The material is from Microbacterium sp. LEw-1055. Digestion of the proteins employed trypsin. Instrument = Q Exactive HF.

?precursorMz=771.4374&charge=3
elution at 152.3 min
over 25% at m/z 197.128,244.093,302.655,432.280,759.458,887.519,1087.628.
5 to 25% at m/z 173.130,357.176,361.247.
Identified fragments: 361.247: y3, 432.280: y4, 759.458: y7, 887.519: y8, 1087.628: y10, 244.093: int QD, 357.176: int QDI
Suggested sequence: LGLDTPLSESVLTVQDIVATIK - low, 60%
Precursor neutral mass: 2311.290 Da